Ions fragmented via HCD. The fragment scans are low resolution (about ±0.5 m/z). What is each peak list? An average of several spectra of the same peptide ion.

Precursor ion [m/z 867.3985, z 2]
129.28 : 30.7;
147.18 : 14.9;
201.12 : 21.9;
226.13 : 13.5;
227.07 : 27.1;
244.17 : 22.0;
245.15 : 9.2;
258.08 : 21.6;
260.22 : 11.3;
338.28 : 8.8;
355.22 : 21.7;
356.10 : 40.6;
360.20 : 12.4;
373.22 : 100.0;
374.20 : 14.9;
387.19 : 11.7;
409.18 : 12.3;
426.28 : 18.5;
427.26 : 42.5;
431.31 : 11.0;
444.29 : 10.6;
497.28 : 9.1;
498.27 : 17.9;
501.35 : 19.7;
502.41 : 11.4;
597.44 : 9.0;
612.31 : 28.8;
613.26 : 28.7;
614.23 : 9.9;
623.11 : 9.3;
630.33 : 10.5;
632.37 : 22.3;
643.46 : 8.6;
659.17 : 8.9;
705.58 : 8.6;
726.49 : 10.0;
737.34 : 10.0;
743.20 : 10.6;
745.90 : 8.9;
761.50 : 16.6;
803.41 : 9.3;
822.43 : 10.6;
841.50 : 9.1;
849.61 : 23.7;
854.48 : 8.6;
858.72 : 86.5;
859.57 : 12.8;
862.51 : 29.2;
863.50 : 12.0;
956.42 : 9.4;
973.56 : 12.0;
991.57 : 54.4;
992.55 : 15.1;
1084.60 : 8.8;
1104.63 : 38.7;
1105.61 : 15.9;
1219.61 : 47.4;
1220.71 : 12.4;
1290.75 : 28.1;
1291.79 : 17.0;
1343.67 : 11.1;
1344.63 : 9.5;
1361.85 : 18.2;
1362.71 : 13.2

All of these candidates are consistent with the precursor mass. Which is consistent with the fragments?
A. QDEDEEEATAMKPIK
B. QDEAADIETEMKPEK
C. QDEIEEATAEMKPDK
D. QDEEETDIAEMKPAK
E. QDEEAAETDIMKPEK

(B)
Matched fragment ions of the b and y series: 9 for A, 19 for B, 6 for C, 10 for D and 9 for E.

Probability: 99%
Peak assignments:
mz,ion
147.18,y1
501.35,y4
632.37,y5
761.50,y6
862.51,y7
991.57,y8
1104.63,y9
1219.61,y10
1290.75,y11
745.90,y13²⁺
803.41,y14²⁺
244.17,b2
444.29,b4
630.33,b6
129.28,y1-H2O
226.13,b2-H2O
227.07,b2-NH3
355.22,b3-H2O
356.10,b3-NH3
426.28,b4-H2O
427.26,b4-NH3
497.28,b5-H2O
498.27,b5-NH3
612.31,b6-H2O
854.48,b8-H2O
956.42,b9-NH3
1084.60,b10-H2O
373.22,b3 or y3
973.56,b9 or y8-H2O
1343.67,b12-H2O or y12-H2O
858.72,precursor-H2O²⁺
863.50,y7 M+1
992.55,y8 M+1
1105.61,y9 M+1
1220.71,y10 M+1
1291.79,y11 M+1